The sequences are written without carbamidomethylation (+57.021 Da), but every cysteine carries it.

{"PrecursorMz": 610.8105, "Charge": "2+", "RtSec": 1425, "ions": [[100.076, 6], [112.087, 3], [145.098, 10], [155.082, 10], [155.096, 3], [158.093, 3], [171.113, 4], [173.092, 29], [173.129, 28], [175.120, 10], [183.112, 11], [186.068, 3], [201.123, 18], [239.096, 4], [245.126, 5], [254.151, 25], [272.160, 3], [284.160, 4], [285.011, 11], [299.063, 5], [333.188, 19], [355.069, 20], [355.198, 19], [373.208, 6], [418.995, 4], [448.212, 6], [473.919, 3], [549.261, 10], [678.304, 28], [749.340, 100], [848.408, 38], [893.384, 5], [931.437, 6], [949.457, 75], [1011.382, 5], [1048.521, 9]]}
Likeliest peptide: ATVTVAETDASR
Probability: 99%
Molecular formula: C49H85N15O21 | Theoretical neutral mass: 1219.6044 Da | Matched intensity: 87% | Backbone bonds with an ion: 9 of 11 | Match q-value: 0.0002 | Protein match: RND family efflux transporter MFP subunit (TPE_0413, S6A7Y8) | Residues whose order the peaks leave open: A1-T2, A10-S11
Ions assigned: 112.087 [imm(R-NH3)]; 145.098 [a2]; 155.082 [b2-H2O]; 158.093 [y1-NH3]; 171.113 [int(VA)]; 173.092 [b2]; 173.129 [int(TV-CO)]; 175.120 [y1]; 183.112 [int(TV-H2O)]; 201.123 [int(TV)]; 245.126 [y2-NH3]; 254.151 [b3-H2O]; 272.160 [b3]; 333.188 [y3]; 355.198 [b4-H2O]; 373.208 [b4]; 448.212 [y4]; 549.261 [y5]; 678.304 [y6]; 749.340 [y7]; 848.408 [y8]; 931.437 [y9-H2O]; 949.457 [y9]; 1048.521 [y10]

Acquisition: Sample details: organism: Treponema pedis; material: cell pellet. Proteins were subjected to digestion with trypsin. Measurements were performed with Q Exactive as the instrument.